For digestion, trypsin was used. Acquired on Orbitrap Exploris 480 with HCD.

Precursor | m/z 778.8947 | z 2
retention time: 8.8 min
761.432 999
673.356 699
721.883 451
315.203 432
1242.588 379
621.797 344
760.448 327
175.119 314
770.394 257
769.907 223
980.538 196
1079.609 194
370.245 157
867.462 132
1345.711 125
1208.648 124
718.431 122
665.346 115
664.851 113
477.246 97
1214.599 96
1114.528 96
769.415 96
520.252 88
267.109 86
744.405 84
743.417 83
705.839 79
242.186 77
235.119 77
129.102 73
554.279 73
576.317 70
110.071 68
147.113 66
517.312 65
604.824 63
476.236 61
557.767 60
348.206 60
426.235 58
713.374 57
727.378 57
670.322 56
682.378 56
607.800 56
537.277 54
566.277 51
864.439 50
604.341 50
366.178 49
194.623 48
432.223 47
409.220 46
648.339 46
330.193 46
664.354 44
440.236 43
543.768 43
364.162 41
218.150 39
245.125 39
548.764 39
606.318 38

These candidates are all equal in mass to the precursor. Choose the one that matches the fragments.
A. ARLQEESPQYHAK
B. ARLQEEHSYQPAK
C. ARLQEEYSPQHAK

B
Matched b and y ions by option: 6 for A, 12 for B and 5 for C.

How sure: 0.99
Interpreted peaks: immonium H at 110.071, y1-H2O at 129.102, y1 at 147.113, y2 at 218.150, y3 at 315.203, y4-NH3 at 426.235, b8^2 at 476.236, b9-H2O^2 at 548.764, b9^2 at 557.767, b10^2 at 621.797, b11^2 at 670.322, b12^2 at 705.839, b6 at 727.378, b7 at 864.439, b9 at 1114.528, a10 at 1214.599, b10 at 1242.588
Likely co-fragmented peptide: IPHEVLNAKNHQR, charge 2, m/z 778.43; its peaks: y1 at 175.119, b3 at 348.206, y3 at 440.236, b4 at 477.246, y4 at 554.279, b5 at 576.317, y5 at 682.378, y8 at 980.538, y9 at 1079.609, y10 at 1208.648, y11 at 1345.711